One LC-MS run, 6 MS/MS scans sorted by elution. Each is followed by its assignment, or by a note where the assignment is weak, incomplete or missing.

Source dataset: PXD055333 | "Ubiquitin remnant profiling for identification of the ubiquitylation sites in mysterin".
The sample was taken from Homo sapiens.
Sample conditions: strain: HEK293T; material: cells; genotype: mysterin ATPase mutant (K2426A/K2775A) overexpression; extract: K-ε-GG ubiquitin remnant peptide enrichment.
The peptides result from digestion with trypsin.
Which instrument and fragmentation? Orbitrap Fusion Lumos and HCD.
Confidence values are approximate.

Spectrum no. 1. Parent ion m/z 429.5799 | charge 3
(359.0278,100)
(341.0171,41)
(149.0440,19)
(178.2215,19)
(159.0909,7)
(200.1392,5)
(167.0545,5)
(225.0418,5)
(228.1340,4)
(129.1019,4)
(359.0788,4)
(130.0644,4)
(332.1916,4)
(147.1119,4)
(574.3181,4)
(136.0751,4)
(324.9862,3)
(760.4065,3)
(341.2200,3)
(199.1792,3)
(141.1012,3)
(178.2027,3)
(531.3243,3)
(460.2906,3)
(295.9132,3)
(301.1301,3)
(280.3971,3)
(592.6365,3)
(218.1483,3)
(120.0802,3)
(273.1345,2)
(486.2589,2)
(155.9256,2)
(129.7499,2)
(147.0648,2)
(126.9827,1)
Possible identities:
1. LLNIAC(cam)AAK(gg)AK (confidence 80%)
2. LLNIAC(cam)AAKAK(gg) (confidence 5%)
Localization is not certain.
Peak labels, taking the likeliest candidate: 129.1019 y_1-H2O, 147.1119 y_1, 199.1792 a_2, 200.1392 y_2-H2O, 218.1483 y_2, 341.2200 b_3, 460.2906 y_3, 531.3243 y_4

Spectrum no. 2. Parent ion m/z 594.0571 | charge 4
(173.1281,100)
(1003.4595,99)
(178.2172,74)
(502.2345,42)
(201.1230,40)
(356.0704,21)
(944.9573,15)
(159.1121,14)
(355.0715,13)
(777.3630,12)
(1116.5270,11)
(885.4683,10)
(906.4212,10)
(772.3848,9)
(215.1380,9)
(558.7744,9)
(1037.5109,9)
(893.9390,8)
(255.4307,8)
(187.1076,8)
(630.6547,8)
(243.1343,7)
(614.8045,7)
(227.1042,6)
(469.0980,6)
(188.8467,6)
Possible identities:
1. SLVSVTK(gg)EGLELPEDEEEKK (confidence 90%)
Peak labels: 159.1121 VS-CO internal, 173.1281 a_2, 187.1076 VS internal, 201.1230 b_2, 215.1380 LE-CO internal, 227.1042 PE internal, 243.1343 LE internal, 502.2345 y_8^2, 558.7744 y_9^2, 777.3630 y_6, 893.9390 y_14^2, 1003.4595 y_8, 1037.5109 y_17^2, 1116.5270 y_9

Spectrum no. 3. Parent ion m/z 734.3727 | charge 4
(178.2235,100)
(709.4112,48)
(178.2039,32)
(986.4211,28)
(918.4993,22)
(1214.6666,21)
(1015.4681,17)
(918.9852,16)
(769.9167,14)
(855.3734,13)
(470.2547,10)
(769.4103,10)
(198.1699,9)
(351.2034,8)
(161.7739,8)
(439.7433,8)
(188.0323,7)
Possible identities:
1. RIYK(gg)TTTHVPPELGQIMDSETFEK (confidence 90%)
Peak labels: 470.2547 b_11^3, 769.4103 b_12^2, 769.9167 b_12^2+i, 855.3734 y_7, 918.4993 b_15^2, 986.4211 y_8, 1214.6666 b_9

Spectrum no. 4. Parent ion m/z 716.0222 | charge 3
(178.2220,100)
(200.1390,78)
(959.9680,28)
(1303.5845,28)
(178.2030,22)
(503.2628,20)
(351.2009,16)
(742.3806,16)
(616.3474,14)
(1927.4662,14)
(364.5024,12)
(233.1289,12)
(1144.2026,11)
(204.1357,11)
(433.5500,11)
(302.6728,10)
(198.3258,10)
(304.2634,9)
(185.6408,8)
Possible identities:
1. NLPYK(gg)ITAEEMYDIFGK (confidence 90%)
Peak labels: 200.1390 a_2, 204.1357 y_2, 351.2009 y_3, 503.2628 PYK(gg) internal, 616.3474 LPYK(gg) internal, 742.3806 y_6, 959.9680 y_15^2, 1303.5845 y_11

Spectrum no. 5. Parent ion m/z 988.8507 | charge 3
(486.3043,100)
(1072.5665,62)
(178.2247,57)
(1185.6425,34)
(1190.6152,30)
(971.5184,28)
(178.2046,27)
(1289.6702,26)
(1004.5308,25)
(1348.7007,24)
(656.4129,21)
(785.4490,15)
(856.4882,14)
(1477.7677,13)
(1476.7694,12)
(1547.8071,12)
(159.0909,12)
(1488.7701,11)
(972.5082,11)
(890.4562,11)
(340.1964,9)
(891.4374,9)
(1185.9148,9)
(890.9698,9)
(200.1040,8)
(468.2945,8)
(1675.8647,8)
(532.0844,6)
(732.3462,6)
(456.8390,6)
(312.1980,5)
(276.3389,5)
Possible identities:
1. IKDYLEELWVQAQYITDAEGLPK(gg)K (confidence 99%)
Peak labels: 159.0909 imm W, 200.1040 QA internal, 340.1964 PK(gg) internal, 468.2945 y_3-H2O, 486.3043 y_3, 656.4129 y_5, 785.4490 y_6, 856.4882 y_7, 890.4562 b_14^2, 891.4374 b_7, 971.5184 y_8, 972.5082 y_16-NH3^2, 1004.5308 b_8, 1072.5665 y_9, 1185.6425 y_10, 1190.6152 b_9, 1289.6702 b_10, 1348.7007 y_11, 1476.7694 y_12, 1477.7677 y_12+i, 1488.7701 b_12, 1547.8071 y_13, 1675.8647 y_14

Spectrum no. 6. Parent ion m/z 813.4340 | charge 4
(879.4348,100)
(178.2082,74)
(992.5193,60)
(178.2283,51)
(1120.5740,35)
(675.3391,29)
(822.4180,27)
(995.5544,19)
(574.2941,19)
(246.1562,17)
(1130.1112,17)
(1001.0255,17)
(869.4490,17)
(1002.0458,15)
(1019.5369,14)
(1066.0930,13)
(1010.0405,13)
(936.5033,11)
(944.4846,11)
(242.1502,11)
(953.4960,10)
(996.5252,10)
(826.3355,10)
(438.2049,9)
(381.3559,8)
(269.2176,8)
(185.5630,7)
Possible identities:
1. QLFK(gg)ELYIDPSKVDNLLQLGFTAQEAR (confidence 45%)
2. QLFKELYIDPSK(gg)VDNLLQLGFTAQEAR (confidence 45%)
Localization is not certain.
Peak labels, taking the likeliest candidate: 242.1502 b_2, 246.1562 y_2, 574.2941 y_5, 675.3391 y_6, 822.4180 y_7, 879.4348 y_8, 936.5033 y_17-H2O^2, 944.4846 b_15-NH3^2, 992.5193 y_9, 1001.0255 b_16-NH3^2, 1019.5369 b_7-NH3, 1066.0930 b_17^2, 1120.5740 y_10, 1130.1112 b_18^2